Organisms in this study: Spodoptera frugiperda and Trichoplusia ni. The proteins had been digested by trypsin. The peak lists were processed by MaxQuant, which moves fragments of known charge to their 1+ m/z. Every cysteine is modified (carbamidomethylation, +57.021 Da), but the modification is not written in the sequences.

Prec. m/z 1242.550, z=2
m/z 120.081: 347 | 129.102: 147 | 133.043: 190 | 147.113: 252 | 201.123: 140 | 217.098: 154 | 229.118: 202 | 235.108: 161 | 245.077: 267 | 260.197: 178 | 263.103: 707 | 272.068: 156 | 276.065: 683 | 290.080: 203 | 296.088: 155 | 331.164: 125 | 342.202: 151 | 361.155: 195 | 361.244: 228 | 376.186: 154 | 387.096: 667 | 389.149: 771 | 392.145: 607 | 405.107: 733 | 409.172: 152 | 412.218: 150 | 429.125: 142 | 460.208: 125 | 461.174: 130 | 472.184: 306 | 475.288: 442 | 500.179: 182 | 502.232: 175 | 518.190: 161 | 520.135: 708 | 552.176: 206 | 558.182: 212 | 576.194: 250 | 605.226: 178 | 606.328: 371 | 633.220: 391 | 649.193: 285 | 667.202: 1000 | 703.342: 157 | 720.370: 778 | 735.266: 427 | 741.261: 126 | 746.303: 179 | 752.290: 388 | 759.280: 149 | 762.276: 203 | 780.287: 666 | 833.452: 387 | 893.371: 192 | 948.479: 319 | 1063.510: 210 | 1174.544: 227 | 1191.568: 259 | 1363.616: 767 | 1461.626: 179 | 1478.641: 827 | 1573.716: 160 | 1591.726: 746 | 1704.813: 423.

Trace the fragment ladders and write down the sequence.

Neutral mass 2483.085 Da (precursor m/z 1242.550, 2+).

y ladder as read from the C-terminus, with water plus a proton (19.018) as the base:
y1 147.113: +128.095 = K
y2 260.197: +113.084 = L/I
y3 361.244: +101.047 = T
y4 475.288: +114.044 = N
y5 606.328: +131.040 = M
y6 720.370: +114.042 = N
y7 833.452: +113.082 = L/I
y8 948.479: +115.027 = D
y9 1063.510: +115.031 = D
y10 1191.568: +128.058 = Q
y12 1363.616: +172.048 = a gap, perhaps D + G
y13 1478.641: +115.025 = D
y14 1591.726: +113.085 = L/I
y15 1704.813: +113.087 = L/I
Taking the last y ion from MH+ leaves 779.28 = residues not identified by this step

b-ion ladder, read starting at the N-terminus, from a single proton (1.007):
b2 263.103: +262.096 = a gap, perhaps D + F, or M + M
b3 392.145: +129.042 = E
b4 552.176: +160.031 = C(+57.02)
b5 667.202: +115.026 = D
b6 780.287: +113.085 = L/I
b7 893.371: +113.084 = L/I

These steps get as far as <gap 262.096>ECDLLLD<gap 172.048>QDDLNMNTLK, leaving the gaps open. Any L could be I.

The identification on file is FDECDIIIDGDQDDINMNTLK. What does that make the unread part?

262.096 = FD (calculated 262.095)
172.048 = GD (calculated 172.048)
The whole peptide comes to 2483.083 Da, against 2483.085 measured.

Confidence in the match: secure
Peak assignments: {"147.113": "y1", "260.197": "y2", "361.244": "y3", "475.288": "y4", "606.328": "y5", "720.370": "y6", "833.452": "y7", "948.479": "y8", "1063.510": "y9", "1191.568": "y10", "1363.616": "y12", "1478.641": "y13", "1591.726": "y14", "1704.813": "y15", "263.103": "b2", "392.145": "b3", "552.176": "b4", "667.202": "b5", "780.287": "b6", "893.371": "b7", "129.102": "y1-H2O", "703.342": "y6-NH3", "1174.544": "y10-NH3", "1461.626": "y13-NH3", "1573.716": "y14-H2O", "649.193": "b5-H2O", "762.276": "b6-H2O", "235.108": "a2", "752.290": "a6", "201.123": "internal DI-CO", "229.118": "internal DI", "245.077": "internal DE", "272.068": "internal EC-H2O", "276.065": "internal CD", "290.080": "internal EC", "342.202": "internal DII", "387.096": "internal DEC-H2O", "389.149": "internal CDI", "405.107": "internal DEC", "502.232": "internal CDII", "518.190": "internal ECDI", "520.135": "internal DECD", "120.081": "Imm-F", "133.043": "Imm-C(cam)"}